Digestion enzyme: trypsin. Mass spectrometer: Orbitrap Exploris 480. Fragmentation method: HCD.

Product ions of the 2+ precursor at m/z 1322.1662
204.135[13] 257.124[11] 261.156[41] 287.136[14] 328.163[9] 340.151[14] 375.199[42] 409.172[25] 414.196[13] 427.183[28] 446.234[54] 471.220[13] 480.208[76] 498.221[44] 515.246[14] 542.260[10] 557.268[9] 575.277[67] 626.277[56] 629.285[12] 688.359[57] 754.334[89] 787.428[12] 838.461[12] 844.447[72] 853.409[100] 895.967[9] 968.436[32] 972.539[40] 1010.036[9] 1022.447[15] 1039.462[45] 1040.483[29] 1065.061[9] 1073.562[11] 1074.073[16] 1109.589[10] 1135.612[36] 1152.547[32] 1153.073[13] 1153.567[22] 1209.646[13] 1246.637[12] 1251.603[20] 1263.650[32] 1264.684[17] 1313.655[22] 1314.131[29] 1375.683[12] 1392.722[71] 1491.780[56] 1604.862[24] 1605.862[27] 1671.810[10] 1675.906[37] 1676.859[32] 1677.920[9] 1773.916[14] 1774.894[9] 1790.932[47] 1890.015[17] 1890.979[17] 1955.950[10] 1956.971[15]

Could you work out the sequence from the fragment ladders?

For precursor m/z 1322.1662 and charge 2+: neutral mass 2642.318 Da.

y series (read from the C-terminus; start 19.018, water plus a proton):
y2 204.135: +185.117 = a gap that may be G + K (this step gives no order)
y3 261.156: +57.021 = G
y4 375.199: +114.043 = N
y5 446.234: +71.035 = A
y6 575.277: +129.043 = E
y7 688.359: +113.082 = L/I
y8 787.428: +99.069 = V
y9 844.447: +57.019 = G
y10 972.539: +128.092 = K
y11 1135.612: +163.073 = Y
y13 1392.722: +257.110 = a gap that may be A + W, or E + Q (this step gives no order)
y14 1491.780: +99.058 = V
y15 1604.862: +113.082 = L/I
y16 1675.906: +71.044 = A
y17 1790.932: +115.026 = D
y18 1890.015: +99.083 = V
The whole peptide (MH+) lies 753.31 above the last y ion, matching an unresolved gap

b series (read from the N-terminus; start 1.007, a proton):
b ion 340.151: +339.144 = an unresolved gap
b ion 427.183: +87.032 = S
b ion 498.221: +71.038 = A
b ion 626.277: +128.056 = Q
b ion 754.334: +128.057 = Q
b ion 853.409: +99.075 = V
b ion 968.436: +115.027 = D
b ion 1039.462: +71.026 = A
b ion 1152.547: +113.085 = L/I
b ion 1251.603: +99.056 = V
b ion 1955.950: +704.347 = an unresolved gap

So far the sequence reads [339.144]SAQQVDALV[257.110]YKGVLEANG[185.117], with masses in place of the unread parts. Mass does not tell L from I, so L stands for either.

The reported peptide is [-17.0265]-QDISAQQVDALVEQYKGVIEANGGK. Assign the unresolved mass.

339.144 Da is [-17.0265]-QDI, whose residues add up to 339.143.
257.110 Da is EQ, whose residues add up to 257.101.
185.117 Da is GK, whose residues add up to 185.116.
The whole peptide comes to 2642.319 Da, against 2642.318 measured.

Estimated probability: 0.99
Fragment annotation: y2 at 204.135 | int(QQ) at 257.124 | y3 at 261.156 | int(SAQ) at 287.136 | int(AQQ) at 328.163 | b3 at 340.151 | y4 at 375.199 | b4-H2O at 409.172 | int(QVDA) at 414.196 | b4 at 427.183 | y5 at 446.234 | int(QQVD) at 471.220 | b5-H2O at 480.208 | b5 at 498.221 | y6-H2O at 557.268 | y6 at 575.277 | b6 at 626.277 | y7 at 688.359 | b7 at 754.334 | y8 at 787.428 | y16^2 at 838.461 | y9 at 844.447 | b8 at 853.409 | y17^2 at 895.967 | b9 at 968.436 | y10 at 972.539 | b10-NH3 at 1022.447 | b10 at 1039.462 | y20-NH3^2 at 1065.061 | y20^2 at 1073.562 | y11 at 1135.612 | b11 at 1152.547 | y12-NH3 at 1246.637 | b12 at 1251.603 | y12 at 1263.650 | parent-NH3^2 at 1313.655 | y13-NH3 at 1375.683 | y13 at 1392.722 | y14 at 1491.780 | y15 at 1604.862 | y15 iso1 at 1605.862 | b15 at 1671.810 | y16 at 1675.906 | y17-NH3 at 1773.916 | y17 at 1790.932 | y18 at 1890.015 | b18 at 1955.950